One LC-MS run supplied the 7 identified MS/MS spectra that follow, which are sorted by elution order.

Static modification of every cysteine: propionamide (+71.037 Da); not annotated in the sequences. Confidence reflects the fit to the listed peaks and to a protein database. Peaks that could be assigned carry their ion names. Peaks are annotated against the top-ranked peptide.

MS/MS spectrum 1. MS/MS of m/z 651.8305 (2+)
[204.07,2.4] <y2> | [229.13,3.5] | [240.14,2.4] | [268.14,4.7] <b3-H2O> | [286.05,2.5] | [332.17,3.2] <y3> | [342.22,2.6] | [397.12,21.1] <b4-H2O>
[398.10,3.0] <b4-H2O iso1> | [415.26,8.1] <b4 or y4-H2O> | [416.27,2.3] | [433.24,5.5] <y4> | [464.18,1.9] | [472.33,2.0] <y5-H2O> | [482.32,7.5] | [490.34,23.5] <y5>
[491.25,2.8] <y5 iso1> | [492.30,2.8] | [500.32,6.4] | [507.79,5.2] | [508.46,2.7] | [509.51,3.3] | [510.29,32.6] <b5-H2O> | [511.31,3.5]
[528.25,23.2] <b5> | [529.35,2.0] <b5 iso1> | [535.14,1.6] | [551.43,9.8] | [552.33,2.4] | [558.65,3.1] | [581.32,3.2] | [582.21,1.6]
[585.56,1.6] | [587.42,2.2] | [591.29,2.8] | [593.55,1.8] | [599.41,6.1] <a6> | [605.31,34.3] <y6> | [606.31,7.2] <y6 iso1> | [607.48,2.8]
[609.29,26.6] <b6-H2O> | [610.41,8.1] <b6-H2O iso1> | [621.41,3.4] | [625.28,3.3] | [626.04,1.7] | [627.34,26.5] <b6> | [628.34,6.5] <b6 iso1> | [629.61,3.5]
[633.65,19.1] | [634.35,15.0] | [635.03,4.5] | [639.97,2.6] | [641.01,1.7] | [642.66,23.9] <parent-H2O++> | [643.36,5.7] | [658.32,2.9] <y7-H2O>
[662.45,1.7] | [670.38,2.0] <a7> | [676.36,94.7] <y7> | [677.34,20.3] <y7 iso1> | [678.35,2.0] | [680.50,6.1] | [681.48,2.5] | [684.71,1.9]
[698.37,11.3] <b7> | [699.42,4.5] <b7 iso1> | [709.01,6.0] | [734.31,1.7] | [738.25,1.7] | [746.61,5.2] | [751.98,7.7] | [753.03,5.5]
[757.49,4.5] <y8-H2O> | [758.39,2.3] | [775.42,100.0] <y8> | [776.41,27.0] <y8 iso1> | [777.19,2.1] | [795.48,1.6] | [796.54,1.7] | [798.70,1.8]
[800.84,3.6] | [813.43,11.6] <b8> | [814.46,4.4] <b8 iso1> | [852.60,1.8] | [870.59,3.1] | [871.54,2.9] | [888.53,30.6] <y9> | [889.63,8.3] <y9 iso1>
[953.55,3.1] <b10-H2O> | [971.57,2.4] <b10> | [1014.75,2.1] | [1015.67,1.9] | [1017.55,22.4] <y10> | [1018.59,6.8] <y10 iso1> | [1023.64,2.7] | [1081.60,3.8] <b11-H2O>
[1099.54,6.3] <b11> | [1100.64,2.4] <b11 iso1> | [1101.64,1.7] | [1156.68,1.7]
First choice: EGVEIVADGTQGK
P(correct): 99%
Order not shown by the fragments: E1-V3, G12-K13

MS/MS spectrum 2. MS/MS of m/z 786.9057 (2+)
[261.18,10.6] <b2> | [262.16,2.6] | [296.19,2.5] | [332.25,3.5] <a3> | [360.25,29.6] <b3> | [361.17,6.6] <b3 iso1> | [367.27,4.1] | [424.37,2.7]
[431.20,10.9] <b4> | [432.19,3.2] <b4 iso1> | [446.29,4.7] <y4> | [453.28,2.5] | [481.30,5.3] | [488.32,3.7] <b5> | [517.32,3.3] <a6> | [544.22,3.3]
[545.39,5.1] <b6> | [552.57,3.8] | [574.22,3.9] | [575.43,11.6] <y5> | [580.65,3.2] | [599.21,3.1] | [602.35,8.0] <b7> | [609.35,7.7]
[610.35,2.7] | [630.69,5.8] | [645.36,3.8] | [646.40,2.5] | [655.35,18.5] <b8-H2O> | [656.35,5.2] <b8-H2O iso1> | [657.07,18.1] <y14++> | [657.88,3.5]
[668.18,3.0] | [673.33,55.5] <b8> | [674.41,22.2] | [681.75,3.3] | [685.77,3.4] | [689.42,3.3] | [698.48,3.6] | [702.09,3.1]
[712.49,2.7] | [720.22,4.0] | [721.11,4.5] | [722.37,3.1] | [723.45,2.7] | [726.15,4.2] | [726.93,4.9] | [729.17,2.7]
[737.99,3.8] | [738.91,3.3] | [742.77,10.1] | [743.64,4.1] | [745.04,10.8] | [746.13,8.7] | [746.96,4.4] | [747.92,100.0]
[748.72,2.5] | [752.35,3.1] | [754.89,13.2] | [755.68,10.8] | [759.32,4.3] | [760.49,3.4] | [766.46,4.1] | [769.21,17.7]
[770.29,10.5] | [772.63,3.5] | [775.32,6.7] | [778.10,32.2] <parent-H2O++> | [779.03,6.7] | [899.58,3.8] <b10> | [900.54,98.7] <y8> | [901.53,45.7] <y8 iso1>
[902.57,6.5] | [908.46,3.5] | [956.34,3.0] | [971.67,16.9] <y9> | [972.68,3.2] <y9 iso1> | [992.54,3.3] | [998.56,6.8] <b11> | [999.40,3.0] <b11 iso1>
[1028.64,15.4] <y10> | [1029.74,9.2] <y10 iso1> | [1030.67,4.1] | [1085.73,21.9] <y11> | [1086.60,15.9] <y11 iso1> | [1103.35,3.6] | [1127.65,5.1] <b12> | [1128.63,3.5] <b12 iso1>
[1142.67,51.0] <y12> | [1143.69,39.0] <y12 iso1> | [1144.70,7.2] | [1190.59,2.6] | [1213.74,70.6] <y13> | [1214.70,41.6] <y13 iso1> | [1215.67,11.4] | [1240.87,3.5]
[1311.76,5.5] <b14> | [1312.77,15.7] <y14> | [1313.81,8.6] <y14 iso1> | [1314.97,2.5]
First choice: M[Oxidation]LVAGGGAPEVELASR
P(correct): 99%
Order not shown by the fragments: M1-L2, P9-E10, L13-A14, S15-R16

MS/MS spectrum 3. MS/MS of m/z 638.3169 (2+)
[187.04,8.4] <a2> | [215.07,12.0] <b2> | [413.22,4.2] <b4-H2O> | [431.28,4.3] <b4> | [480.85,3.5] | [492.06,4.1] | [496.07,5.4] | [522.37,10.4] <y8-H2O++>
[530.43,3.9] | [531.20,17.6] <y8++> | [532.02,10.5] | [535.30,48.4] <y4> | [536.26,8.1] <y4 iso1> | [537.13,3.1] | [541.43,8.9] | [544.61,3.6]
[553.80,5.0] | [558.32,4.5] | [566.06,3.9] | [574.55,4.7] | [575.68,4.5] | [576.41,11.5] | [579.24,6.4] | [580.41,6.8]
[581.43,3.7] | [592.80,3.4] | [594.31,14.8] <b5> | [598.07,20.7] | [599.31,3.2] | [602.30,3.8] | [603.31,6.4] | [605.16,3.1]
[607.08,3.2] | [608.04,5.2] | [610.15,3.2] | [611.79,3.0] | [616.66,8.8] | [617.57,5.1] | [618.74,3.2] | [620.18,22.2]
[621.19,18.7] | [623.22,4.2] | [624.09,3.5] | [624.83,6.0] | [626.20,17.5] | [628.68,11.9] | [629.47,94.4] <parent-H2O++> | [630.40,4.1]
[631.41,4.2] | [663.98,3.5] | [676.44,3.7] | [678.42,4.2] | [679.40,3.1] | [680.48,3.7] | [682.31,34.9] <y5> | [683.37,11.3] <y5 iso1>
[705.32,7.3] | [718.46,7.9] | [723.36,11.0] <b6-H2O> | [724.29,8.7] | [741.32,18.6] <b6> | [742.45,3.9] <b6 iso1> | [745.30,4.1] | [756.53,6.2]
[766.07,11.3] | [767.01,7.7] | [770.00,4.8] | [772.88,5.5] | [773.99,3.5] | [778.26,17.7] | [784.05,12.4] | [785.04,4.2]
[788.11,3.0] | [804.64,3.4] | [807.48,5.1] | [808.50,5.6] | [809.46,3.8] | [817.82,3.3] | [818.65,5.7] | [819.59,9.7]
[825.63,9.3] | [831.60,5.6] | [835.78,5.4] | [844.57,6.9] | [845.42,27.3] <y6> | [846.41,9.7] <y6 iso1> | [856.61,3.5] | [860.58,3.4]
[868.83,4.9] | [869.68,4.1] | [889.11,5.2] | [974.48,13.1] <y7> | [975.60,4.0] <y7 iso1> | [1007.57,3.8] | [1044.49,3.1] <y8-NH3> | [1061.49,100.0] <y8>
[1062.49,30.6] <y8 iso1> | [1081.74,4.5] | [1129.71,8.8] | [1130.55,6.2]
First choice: TLSEYFPQYK
P(correct): 99%
Order not shown by the fragments: T1-L2, P7-K10

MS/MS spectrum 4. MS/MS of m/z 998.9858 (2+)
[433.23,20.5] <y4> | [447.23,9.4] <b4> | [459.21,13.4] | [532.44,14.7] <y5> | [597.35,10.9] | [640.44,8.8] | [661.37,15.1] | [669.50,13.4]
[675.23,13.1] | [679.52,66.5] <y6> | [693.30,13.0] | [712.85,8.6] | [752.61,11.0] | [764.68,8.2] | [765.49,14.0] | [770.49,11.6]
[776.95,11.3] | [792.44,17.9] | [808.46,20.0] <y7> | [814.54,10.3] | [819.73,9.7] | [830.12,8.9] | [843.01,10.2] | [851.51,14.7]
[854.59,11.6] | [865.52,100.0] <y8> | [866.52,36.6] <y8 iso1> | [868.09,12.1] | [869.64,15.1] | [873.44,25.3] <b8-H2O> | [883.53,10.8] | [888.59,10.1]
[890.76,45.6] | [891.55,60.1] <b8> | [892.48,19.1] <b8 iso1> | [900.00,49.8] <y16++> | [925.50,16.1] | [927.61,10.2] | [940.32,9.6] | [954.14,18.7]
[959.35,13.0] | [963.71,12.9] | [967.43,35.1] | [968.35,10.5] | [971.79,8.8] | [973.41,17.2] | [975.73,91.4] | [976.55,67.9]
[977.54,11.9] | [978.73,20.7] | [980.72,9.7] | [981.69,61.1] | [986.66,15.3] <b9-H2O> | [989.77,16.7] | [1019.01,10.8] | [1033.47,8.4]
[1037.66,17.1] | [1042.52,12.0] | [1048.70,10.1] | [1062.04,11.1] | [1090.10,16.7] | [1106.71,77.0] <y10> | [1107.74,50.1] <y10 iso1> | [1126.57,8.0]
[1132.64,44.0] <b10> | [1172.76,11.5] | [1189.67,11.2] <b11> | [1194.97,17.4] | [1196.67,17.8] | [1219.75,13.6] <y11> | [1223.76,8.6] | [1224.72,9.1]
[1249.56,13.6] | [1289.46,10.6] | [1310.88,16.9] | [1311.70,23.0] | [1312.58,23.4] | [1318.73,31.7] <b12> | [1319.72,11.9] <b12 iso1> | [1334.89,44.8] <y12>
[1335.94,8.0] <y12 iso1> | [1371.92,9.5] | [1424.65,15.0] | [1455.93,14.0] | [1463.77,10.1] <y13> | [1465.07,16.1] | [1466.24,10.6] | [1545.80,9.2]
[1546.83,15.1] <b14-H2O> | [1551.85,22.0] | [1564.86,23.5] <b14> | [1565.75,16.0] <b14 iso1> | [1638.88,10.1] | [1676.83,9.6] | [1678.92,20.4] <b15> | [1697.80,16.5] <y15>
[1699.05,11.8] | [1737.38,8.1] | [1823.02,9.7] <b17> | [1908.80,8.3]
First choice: VVTM[Oxidation]SEDILQGEFVNGSR
P(correct): 99%
Order not shown by the fragments: L9-Q10, G16-S17

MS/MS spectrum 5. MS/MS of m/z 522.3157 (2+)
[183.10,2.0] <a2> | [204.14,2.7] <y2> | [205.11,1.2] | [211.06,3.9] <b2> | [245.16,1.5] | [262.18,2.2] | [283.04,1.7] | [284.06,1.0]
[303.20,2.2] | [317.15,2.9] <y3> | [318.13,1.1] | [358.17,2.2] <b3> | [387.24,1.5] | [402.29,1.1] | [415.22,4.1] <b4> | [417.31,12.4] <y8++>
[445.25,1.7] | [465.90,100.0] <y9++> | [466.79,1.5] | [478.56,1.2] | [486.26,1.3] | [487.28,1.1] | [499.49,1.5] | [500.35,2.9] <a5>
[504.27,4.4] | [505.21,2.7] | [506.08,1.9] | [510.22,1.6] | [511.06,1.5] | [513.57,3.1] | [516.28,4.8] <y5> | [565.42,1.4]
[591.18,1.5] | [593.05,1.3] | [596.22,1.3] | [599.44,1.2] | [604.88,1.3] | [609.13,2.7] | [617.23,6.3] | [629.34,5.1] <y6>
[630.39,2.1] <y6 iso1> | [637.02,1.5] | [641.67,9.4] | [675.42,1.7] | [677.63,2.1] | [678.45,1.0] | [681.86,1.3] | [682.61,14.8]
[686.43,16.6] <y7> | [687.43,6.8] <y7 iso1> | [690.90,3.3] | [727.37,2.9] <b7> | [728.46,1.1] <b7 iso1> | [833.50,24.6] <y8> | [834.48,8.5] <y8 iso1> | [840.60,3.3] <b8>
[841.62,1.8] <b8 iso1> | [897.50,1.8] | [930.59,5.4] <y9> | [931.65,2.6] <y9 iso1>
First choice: LPFGLAQIGK
P(correct): 99%
Order not shown by the fragments: A6-Q7, G9-K10

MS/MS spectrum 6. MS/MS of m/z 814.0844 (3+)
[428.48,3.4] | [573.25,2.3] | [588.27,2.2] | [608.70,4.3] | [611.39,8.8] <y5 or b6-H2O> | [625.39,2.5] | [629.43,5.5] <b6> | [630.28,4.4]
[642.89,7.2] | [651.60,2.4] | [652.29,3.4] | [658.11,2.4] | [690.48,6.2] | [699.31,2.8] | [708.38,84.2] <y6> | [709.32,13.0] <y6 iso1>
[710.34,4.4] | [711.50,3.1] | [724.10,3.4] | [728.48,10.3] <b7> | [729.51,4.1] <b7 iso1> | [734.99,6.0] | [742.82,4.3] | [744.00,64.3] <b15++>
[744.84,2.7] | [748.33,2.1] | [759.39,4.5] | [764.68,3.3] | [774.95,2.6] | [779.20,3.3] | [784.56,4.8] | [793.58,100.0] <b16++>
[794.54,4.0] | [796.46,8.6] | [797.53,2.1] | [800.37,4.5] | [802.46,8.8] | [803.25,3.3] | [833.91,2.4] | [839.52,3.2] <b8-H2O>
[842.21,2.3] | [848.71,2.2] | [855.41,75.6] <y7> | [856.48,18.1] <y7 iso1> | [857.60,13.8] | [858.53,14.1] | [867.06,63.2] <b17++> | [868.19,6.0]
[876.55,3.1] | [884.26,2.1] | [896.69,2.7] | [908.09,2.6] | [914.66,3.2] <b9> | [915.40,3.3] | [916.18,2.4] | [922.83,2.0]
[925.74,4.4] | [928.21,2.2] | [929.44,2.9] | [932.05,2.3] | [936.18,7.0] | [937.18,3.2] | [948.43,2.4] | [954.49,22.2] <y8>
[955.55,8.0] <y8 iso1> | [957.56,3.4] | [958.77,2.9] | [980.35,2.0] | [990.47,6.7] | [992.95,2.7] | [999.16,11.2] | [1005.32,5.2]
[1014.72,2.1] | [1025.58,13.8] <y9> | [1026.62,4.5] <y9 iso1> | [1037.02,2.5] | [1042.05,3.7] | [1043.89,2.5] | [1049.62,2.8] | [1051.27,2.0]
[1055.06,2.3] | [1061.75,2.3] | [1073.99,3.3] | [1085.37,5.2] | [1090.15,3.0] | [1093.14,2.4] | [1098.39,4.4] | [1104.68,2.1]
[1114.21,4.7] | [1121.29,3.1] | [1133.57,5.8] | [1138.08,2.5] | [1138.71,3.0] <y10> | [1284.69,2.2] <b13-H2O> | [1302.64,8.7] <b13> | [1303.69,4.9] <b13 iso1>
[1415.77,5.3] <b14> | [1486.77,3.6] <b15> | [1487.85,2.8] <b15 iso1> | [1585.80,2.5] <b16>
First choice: VTAPLFVEGETSAIAVFPSSDFR
P(correct): 99%
Order not shown by the fragments: V1-F6, E8-G9, E10-A13, P18-R23

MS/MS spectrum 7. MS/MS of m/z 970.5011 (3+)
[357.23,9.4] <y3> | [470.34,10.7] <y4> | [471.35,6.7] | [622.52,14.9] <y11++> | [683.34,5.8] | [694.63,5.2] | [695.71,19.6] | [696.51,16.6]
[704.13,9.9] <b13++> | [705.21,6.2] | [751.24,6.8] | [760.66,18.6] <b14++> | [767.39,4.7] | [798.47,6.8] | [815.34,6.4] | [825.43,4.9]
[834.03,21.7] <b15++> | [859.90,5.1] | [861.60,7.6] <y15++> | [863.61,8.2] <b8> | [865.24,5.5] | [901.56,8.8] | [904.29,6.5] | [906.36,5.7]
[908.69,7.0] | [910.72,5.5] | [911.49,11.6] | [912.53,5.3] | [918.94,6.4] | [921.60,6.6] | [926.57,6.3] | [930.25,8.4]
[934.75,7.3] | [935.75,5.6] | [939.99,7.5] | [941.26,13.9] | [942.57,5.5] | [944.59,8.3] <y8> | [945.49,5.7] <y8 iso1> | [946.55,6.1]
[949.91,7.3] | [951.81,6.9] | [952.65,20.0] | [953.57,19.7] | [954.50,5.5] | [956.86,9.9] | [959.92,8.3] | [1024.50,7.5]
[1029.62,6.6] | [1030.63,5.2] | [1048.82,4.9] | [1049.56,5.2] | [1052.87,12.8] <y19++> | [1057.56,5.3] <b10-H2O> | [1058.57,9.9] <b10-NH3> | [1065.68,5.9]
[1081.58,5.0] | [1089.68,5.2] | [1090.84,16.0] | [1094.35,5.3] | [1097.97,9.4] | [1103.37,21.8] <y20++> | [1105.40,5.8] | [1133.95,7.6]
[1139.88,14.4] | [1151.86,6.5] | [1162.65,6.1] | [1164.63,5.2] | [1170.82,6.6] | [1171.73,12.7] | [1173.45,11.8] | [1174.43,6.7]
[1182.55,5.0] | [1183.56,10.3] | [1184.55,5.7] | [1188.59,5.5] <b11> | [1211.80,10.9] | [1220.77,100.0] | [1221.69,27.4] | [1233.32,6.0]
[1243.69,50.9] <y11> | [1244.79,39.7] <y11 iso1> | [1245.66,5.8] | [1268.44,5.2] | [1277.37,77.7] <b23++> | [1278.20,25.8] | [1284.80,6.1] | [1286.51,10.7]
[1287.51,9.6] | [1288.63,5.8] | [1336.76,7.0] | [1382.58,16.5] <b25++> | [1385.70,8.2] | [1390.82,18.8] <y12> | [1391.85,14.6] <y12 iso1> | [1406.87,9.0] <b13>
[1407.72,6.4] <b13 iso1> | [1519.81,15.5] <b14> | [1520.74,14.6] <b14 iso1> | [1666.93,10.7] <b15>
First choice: DNLQSFTGDPLFAIFPSDEFVVIPLK
P(correct): 90%
Order not shown by the fragments: D1-F6, D9-L11, F12-A13, P16-D18, E19-V22, P24-L25

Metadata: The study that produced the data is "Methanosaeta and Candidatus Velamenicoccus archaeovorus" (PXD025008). Metaproteomics of a methanogenic limonene-degrading enrichment culture containing Methanosaeta and the Omnitrophica (OP3) epibiont Candidatus Velamenicoccus archaeovorus, to study its predatory metabolism. Two replicate cultures were split by differential centrifugation into three cell fractions (10kS cells, 100S aggregates, 100S cells), each separated by SDS-PAGE into 10 gel slices. Recorded for this sample: run type: fraction series; organism: Methanosaeta and Candidatus Velamenicoccus archaeovorus (enrichment culture); material: cells; medium: methanogenic medium with limonene as carbon source; fraction: gel slice 01. Enzyme: trypsin. MS instrument: LTQ Orbitrap Velos | fragmentation: CID. The fragment scans are low resolution (about ±0.5 m/z).